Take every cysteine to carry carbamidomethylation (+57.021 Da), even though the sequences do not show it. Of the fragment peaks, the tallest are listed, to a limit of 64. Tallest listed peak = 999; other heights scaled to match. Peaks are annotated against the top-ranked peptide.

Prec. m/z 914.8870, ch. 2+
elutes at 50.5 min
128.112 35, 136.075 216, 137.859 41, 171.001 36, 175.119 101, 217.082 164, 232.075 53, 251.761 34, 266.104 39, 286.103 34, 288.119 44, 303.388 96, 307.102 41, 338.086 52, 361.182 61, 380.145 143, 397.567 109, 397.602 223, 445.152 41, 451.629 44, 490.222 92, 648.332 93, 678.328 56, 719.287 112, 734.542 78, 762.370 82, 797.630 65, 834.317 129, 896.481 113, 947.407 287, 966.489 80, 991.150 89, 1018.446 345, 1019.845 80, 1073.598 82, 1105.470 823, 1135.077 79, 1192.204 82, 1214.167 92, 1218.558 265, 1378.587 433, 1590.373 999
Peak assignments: y1 = 175.119, y3 = 361.182, y4 = 490.222, y6 = 719.287, y7 = 834.317, y8 = 947.407, y9 = 1018.446, y10 = 1105.470, y11 = 1218.558, y12 = 1378.587, b2 = 217.082, b3 = 380.145, int AC = 232.075, imm. Y = 136.075
Interpretation: SEYACLSALDNDEADR (secure)
PTMs: only the fixed ones | Formula: C73H113N21O32S | Mass error: +0.7 ppm | Bond coverage: 12 of 15 | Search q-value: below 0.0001 | Order taken from the database: S1-E2, N11-D12, A14-D15

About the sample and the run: The specimen is from Schistosoma mansoni. Conditions of this sample: material: esophageal fragment of adult worm; time: adult, 45 days after mouse infection. The sample was digested using trypsin. Measured on Q Exactive HF.